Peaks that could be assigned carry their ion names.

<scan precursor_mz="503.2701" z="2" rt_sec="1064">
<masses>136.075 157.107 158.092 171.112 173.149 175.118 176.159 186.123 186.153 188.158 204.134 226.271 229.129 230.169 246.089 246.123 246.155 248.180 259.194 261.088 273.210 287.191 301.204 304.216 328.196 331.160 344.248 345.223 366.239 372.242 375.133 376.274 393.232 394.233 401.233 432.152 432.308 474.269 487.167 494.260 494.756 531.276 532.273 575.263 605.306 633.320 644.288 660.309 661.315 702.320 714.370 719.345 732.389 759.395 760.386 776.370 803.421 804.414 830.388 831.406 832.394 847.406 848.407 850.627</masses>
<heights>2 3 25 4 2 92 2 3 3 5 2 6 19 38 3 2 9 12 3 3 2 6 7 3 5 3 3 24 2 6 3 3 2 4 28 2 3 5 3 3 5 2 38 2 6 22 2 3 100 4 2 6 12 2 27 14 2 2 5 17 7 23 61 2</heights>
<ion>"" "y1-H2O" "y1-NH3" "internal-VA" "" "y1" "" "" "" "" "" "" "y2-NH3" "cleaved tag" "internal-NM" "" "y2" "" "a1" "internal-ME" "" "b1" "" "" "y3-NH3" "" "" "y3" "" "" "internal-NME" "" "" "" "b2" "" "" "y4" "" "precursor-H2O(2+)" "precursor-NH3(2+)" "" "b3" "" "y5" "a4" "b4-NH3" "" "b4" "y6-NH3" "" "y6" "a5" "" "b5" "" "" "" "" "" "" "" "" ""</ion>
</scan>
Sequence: [TMT6plex]-GNMEVAR
ID confidence: 99%
Mods: a TMT 6/10/11-plex tag on the N-terminus; Elemental formula: C38[13C]4H73N12[15N]O13S; Monoisotopic mass: 1004.5276 Da; Explained intensity: 69%; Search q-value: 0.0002; Source protein: Charged multivesicular body protein 1b (CHMP1B, Q7LBR1); Protein's organism: Homo sapiens; Order not fixed by the main ion series: none

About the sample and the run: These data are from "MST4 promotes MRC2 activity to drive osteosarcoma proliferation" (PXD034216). organism=Homo sapiens. Experimental condition: strain: SaOS-2; material: osteosarcoma cells; tmt mix: MST4 overexpression and empty vector control, three replicates each. Digestion protease: trypsin. MS/MS on Orbitrap Fusion, fragmentation by HCD.